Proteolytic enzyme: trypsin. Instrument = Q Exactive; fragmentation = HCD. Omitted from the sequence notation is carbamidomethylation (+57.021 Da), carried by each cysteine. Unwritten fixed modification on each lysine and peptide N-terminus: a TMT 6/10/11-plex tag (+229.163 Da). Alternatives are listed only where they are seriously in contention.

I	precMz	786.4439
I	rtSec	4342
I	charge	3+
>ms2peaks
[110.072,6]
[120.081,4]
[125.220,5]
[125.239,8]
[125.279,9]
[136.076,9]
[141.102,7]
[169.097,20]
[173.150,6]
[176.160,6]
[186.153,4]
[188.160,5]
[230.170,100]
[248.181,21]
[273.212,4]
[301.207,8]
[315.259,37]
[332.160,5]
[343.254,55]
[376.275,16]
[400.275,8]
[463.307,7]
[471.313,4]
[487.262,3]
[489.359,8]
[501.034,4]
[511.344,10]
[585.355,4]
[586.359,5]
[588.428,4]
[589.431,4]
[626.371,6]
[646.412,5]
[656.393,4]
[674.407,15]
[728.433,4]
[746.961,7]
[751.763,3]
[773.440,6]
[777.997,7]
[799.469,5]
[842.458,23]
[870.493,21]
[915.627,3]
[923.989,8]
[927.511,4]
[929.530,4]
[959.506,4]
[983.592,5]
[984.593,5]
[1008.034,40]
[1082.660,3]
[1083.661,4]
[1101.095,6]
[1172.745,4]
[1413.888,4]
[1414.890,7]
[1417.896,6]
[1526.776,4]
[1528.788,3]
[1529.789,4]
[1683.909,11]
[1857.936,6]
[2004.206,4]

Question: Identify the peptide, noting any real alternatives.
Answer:
- LPAYPSAGLTMRPFYSK [99%]

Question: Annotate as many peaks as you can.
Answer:
* 376.275 = y1
* 463.307 = y2
* 626.371 = y3
* 773.440 = y4
* 870.493 = y5
* 1683.909 = y13
* 842.458 = y13++
* 923.989 = y14++
* 959.506 = y15++
* 1008.034 = y16++
* 343.254 = b1
* 511.344 = b3
* 674.407 = b4
* 929.530 = b7
* 656.393 = b4-H2O
* 315.259 = a1
* 646.412 = a4
* 141.102 = internal-PA-CO
* 169.097 = internal-PA
* 332.160 = internal-PAY
* 120.081 = imm. F
* 136.076 = imm. Y
* 230.170 = cleaved tag

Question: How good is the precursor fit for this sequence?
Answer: Referenced to the computed m/z of 786.4412, the error is +3.4 ppm.

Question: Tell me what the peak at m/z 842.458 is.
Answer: m/z 842.458, ion y13++, the last 13 residues (PSAGLTMRPFYSK), charge 2+.

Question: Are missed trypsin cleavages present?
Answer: Zero.